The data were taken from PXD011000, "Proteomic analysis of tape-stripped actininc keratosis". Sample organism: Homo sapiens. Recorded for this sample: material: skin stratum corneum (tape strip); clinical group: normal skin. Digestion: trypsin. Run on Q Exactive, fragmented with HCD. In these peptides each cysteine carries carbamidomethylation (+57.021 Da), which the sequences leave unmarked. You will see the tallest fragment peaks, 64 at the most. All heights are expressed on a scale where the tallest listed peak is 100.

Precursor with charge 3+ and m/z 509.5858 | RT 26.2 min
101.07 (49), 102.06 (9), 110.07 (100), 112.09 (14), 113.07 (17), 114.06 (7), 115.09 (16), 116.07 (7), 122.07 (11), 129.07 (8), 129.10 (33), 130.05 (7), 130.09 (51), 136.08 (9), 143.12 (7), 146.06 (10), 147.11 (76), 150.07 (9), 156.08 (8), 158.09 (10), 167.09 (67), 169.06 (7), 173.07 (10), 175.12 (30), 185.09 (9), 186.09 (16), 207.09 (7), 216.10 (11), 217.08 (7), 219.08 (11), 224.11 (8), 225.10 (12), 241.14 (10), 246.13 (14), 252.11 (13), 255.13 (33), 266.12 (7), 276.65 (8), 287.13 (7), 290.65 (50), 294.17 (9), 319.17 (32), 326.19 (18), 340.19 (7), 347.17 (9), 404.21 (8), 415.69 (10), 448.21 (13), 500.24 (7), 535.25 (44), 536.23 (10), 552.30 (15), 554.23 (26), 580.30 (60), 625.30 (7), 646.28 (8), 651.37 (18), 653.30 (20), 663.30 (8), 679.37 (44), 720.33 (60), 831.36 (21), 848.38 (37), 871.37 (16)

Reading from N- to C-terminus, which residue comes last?
Arginine, symbol R.

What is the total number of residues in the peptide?
Peptide length = 14 residues.

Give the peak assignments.
101.07 [imm Q], 102.06 [imm E], 110.07 [imm H], 112.09 [imm R-17], 158.09 [y1-17], 175.12 [y1], 186.09 [QG internal], 207.09 [HS-18 internal], 216.10 [y4-17^2], 217.08 [SE internal], 225.10 [HS internal], 246.13 [b4-18^2], 255.13 [b4^2], 287.13 [SQA internal], 290.65 [b5^2], 294.17 [b2], 319.17 [y3], 340.19 [b6^2], 404.21 [b7^2], 415.69 [y8-18^2], 448.21 [y4], 535.25 [y5], 552.30 [a5], 580.30 [b5], 646.28 [y6-17], 651.37 [a6], 663.30 [y6], 679.37 [b6], 720.33 [y7], 831.36 [y8-17], 848.38 [y8]

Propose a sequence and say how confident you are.
RHSQAVQGQSEGSR [99%]

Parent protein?
Filaggrin (FLG, P20930), residues 2869 to 2882.

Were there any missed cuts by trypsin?
1, C-terminal to R1.